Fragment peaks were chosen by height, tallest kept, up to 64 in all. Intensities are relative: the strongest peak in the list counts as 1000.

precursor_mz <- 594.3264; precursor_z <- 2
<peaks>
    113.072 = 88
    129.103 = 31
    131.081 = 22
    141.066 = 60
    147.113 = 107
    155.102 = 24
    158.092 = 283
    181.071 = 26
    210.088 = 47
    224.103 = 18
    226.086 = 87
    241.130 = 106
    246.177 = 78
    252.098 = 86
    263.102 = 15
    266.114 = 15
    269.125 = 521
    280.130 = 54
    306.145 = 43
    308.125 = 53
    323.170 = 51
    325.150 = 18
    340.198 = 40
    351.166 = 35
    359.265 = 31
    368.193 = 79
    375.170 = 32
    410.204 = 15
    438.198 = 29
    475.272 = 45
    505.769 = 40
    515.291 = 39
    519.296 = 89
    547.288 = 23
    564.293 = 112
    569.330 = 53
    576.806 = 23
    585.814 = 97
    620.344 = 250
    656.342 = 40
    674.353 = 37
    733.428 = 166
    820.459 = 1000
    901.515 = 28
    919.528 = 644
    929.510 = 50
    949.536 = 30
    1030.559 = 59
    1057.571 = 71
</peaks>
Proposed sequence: (+26.02)-NQVSLTC(+57.02)LVK, medium, 75% or something else, very low, 25%
Measured neutral mass: 1186.638 Da
Peak identities:
113.072 a_1
129.103 y_1-18
141.066 b_1
147.113 y_1
241.130 a_2
252.098 b_2-17
269.125 b_2
340.198 a_3
351.166 b_3-17
359.265 y_3
368.193 b_3
375.170 internal-LTC(+57.02)
438.198 b_4-17
515.291 y_9-18(2+)
519.296 y_4
585.814 precursor-17(2+)
620.344 y_5
733.428 y_6
820.459 y_7
901.515 y_8-18
919.528 y_8
1030.559 y_9-17

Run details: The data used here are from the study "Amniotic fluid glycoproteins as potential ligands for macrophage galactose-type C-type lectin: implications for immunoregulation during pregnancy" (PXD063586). The sample analysed here came from Homo sapiens. The enzyme used for digestion was trypsin. What were the spectra measured on? Orbitrap Exploris 480.